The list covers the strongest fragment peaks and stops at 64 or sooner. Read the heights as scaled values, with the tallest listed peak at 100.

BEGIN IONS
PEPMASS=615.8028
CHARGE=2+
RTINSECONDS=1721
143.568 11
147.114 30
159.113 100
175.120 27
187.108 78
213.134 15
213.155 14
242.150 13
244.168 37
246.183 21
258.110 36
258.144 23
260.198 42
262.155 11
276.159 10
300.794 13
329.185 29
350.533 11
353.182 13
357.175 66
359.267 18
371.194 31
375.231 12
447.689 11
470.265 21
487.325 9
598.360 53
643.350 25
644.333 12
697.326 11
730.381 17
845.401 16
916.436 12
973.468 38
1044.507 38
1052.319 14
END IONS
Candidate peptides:
#1 SVAGADSPQSSPK - 0.99
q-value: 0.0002 | Order not shown by the fragments: S1-V2, P8-S11
Peak labels: {"147.114": "y1", "244.168": "y2", "643.350": "y6", "730.381": "y7", "845.401": "y8", "916.436": "y9", "973.468": "y10", "1044.507": "y11", "187.108": "b2", "258.144": "b3", "357.175": "y7-NH3(2+)", "159.113": "a2"}

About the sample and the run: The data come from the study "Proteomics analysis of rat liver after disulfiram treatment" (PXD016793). The sample was obtained from Rattus norvegicus. Digestion of the proteins employed trypsin. Tandem mass spectra were obtained on Q Exactive by means of HCD fragmentation.